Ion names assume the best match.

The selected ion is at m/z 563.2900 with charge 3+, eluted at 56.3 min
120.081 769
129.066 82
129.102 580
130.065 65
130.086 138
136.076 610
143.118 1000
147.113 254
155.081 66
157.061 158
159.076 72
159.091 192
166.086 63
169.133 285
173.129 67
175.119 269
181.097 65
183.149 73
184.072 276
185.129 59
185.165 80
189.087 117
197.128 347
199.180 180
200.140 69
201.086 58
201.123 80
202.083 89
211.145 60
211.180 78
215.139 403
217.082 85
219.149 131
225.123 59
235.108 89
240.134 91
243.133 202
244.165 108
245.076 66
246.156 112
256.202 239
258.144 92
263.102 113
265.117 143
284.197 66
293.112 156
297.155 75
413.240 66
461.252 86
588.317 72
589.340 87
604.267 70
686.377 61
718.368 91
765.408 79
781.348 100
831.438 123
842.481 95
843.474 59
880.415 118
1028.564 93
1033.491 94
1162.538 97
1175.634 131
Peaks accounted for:
* 147.113 = y1+
* 461.252 = y3+
* 589.340 = y4+
* 1033.491 = y8+
* 1162.538 = y9+
* 284.197 = b2+
* 413.240 = b3+
* 129.102 = y1-H2O+
* 130.086 = y1-NH3+
* 258.144 = y2-NH3+
* 143.118 = a1+
* 256.202 = a2+
* 159.091 = W immonium
Hits:
#1 [Carbamidomethyl]-IIEIEDEAEKWQK, 70%
Measured neutral mass: 1686.848 Da

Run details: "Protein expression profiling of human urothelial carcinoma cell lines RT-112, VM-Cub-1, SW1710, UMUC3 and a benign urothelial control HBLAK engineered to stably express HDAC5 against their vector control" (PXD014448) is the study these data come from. Sample organism: Homo sapiens. Cells lysed in urea/thiourea/CHAPS buffer, proteins stacked in acrylamide gel, in-gel trypsin digestion; label-free LC-MS on Ultimate 3000 RSLC with 2 h gradient and Q Exactive Plus, data-dependent top10; MaxQuant LFQ. The sample: strain: HBLAK; material: cultured cells; genotype: empty vector control; health: benign urothelial; medium: CnT-Prime epithelial culture medium. Peptides were produced with trypsin as the protease. Spectra were acquired by HCD fragmentation.